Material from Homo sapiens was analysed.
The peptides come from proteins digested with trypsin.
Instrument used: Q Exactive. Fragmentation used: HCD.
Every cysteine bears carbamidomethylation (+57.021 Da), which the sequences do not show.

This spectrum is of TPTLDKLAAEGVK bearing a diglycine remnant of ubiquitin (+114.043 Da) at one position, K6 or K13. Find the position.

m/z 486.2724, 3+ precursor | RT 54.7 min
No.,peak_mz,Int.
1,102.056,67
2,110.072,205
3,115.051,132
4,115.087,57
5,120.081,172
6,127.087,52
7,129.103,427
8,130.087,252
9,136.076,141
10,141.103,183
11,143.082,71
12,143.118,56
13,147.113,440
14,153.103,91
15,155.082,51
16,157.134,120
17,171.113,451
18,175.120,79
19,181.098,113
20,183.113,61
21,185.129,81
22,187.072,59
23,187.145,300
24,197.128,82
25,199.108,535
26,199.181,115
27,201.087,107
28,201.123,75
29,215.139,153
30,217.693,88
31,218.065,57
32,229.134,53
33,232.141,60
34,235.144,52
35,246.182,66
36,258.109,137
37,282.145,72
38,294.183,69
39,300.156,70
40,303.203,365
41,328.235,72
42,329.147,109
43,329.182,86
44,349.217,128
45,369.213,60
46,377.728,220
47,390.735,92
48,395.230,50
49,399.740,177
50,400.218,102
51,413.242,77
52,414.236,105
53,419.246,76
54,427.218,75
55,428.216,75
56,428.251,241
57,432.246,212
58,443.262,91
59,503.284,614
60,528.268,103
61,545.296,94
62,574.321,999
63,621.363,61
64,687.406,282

A fit to y1 at 147.113, y5 at 503.284 and y6 at 574.321 is obtained with K6 and not with K13. It is on K6, making the peptide TPTLDK(gg)LAAEGVK.

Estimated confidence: very high, 99%
Marked peaks: immonium E = 102.056 | internal AA-CO = 115.087 | y1-H2O = 129.103 | y1-NH3 = 130.087 | internal AA = 143.082 | y1 = 147.113 | internal LA-CO = 157.134 | a2 = 171.113 | b2-H2O = 181.098 | internal LA = 185.129 | internal EG = 187.072 | internal TL-CO = 187.145 | internal TL-H2O = 197.128 | b2 = 199.108 | internal AE = 201.087 | internal TL = 215.139 | y2 = 246.182 | internal AEG = 258.109 | b3-H2O = 282.145 | b3 = 300.156 | y3 = 303.203 | internal AAEG = 329.147 | b4-H2O = 395.230 | b4 = 413.242 | y4-H2O = 414.236 | internal PTLD = 427.218 | y4 = 432.246 | y5 = 503.284 | b5 = 528.268 | y6 = 574.321 | y7 = 687.406